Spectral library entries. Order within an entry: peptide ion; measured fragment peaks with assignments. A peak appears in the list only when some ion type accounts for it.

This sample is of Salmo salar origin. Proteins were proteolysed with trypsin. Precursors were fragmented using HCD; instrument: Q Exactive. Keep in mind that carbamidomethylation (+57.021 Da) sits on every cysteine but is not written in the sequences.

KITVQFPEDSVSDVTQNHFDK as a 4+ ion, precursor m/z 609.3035
	101.071[12] imm. Q
	110.071[4] imm. H
	120.081[100] imm. F
	129.103[18] y1-H2O
	130.086[7] y1-NH3
	147.113[12] y1
	262.141[4] y2
	285.685[5] b5++
	329.182[11] int TVQ
	330.656[3] y5++
	342.130[20] int PED
	343.231[3] b3
	409.208[6] y3
	429.160[4] int PEDS
	442.304[10] b4
	494.746[4] y8++
	495.252[4] y8++ 13C
	546.266[5] y4
	552.350[4] b5-H2O
	570.363[20] b5
	573.259[9] y15+++
	595.773[10] y10++
	660.312[5] y5
	688.824[3] y12++
	689.438[4] a6
	717.429[16] b6
	746.335[7] y13++
	771.341[3] y6-NH3
	801.855[6] y14-H2O++
	859.377[4] y15++
	859.883[6] y15++ 13C
	889.418[19] y7
	988.499[5] y8
	1190.533[11] y10
Chance of being right: 99%

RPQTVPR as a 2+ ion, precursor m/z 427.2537
	101.071[2] imm. Q
	112.087[20] imm. R-NH3
	157.108[22] y1-H2O
	158.092[9] y1-NH3
	175.119[30] y1
	237.134[9] b2-NH3
	254.161[3] b2
	255.145[36] y2-NH3
	272.171[10] y2
	327.165[4] int PQT
	340.197[3] b6++
	340.692[3] y6-NH3++
	349.203[24] y6++
	371.240[4] y3
	418.249[27] p-H2O++
	418.741[100] p-NH3++
	455.271[3] a4
	466.241[2] b4-NH3
	472.288[10] y4
	483.269[10] b4
	554.342[16] a5
	565.310[6] b5-NH3
	582.336[27] b5
	600.349[6] y5
	679.389[5] b6
	680.374[4] y6-NH3
	697.398[39] y6
Chance of being right: 99%